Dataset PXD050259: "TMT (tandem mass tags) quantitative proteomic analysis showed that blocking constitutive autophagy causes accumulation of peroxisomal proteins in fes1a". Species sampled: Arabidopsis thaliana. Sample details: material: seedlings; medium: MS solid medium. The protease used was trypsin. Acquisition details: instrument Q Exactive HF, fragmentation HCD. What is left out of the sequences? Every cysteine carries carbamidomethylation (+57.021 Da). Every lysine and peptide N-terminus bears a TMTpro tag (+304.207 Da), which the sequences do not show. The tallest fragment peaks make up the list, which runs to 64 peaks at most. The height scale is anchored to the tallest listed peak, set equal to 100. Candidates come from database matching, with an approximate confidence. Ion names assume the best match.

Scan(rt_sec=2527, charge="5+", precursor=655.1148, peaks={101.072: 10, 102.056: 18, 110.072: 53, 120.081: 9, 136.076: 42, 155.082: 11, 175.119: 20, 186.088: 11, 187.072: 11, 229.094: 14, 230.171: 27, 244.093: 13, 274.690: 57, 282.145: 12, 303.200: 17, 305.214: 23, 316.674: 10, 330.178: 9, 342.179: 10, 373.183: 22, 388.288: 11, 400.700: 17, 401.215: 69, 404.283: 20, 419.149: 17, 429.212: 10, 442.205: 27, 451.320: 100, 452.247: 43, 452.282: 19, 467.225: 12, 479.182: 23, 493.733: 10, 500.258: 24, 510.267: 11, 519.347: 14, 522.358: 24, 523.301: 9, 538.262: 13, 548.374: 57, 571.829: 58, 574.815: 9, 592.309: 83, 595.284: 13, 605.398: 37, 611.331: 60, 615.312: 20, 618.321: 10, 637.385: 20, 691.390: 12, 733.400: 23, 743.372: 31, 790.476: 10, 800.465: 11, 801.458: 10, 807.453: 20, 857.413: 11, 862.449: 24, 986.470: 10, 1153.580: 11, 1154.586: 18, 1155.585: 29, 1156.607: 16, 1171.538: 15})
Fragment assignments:
  101.07 immonium Q
  102.06 immonium E
  136.08 immonium Y
  186.09 AGG internal
  244.09 GGE internal
  274.69 y2++
  282.15 PPS internal
  303.20 y3++
  305.21 cleaved tag
  451.32 y1+
  452.25 b1+
  467.23 PPSAGG internal
  523.30 y9++
  548.37 y2+
  571.83 y10++
  605.40 y3+
  615.31 b2+
  743.37 b3+
  790.48 y6+
  857.41 b5+
  1171.54 b9+
Possible peptides:
  M(ox)YQGGEAGGPAAGGM(ox)DEDVPPSAGGAGPK | highly likely, 90%
Calculated monoisotopic mass: 3270.5418 Da | Error: -1.3 ppm | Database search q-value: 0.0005 | Protein: Heat shock 70 kDa protein 3 (HSP70-3, O65719) | Position in protein: 616-644 | Protein's organism: Arabidopsis thaliana | Measured neutral mass: 3270.538 Da | Order not shown by the fragments: E6-G9, P10-V19, P21-A23, G24-A26